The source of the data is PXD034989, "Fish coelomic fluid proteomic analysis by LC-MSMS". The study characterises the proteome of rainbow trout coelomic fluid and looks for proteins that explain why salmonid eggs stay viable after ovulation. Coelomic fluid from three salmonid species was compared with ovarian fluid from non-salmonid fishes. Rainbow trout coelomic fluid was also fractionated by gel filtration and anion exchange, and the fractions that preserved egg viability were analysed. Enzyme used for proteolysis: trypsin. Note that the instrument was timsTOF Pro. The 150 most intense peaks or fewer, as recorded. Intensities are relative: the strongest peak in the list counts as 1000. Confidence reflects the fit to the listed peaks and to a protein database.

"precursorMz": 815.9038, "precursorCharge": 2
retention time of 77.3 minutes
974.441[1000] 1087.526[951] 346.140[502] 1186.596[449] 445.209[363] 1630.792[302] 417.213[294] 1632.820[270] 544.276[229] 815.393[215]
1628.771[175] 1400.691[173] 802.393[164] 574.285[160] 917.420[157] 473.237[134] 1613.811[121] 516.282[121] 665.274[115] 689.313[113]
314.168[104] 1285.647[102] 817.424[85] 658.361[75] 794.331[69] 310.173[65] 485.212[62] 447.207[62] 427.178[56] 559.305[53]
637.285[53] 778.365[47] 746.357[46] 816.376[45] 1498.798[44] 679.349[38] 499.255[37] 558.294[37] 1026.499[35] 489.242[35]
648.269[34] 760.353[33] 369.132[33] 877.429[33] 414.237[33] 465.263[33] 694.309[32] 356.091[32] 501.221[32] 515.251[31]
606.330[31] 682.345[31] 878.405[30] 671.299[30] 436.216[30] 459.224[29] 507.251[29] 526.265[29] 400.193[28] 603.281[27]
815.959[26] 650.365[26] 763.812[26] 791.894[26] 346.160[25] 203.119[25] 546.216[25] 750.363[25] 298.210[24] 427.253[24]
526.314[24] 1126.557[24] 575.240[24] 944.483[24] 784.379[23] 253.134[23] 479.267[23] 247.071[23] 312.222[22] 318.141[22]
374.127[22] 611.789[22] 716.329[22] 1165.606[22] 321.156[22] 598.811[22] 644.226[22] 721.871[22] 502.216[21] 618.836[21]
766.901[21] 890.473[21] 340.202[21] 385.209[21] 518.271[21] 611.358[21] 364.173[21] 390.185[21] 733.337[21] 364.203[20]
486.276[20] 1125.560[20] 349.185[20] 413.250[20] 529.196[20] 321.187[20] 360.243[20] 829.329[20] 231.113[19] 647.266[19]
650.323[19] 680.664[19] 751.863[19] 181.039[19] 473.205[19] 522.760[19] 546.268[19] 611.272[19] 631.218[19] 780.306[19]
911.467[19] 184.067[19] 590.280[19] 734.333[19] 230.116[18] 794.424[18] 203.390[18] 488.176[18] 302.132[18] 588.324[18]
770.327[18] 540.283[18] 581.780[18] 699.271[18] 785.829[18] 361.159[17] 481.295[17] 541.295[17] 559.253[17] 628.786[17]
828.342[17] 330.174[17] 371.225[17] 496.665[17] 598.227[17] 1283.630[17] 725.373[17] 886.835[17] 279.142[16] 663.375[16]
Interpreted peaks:
ion	m/z
a2	203.119
b2	231.113
y2	310.173
internal-DVV	314.168
b3	346.140
a4	417.213
internal-DVVI	427.253
b4	445.209
y3	473.237
a5	516.282
b5-H2O	526.265
b5	544.276
y4	574.285
y5-H2O	671.299
y5	689.313
y6-H2O	784.379
y6	802.393
y7	917.420
y8	974.441
y9	1087.526
y10	1186.596
y11	1285.647
y12	1400.691
p	1630.792
Top candidate: VMDVVIGDIDTYYK
Probability correct: 0.99
Other possibilities: none found
PTMs: none
Formula: C74H115N15O24S
Mass error: -1.8 ppm
Share of listed intensity explained: 58%
Bonds covered: 11 of 13
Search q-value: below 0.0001
Neutral mass: 1629.793 Da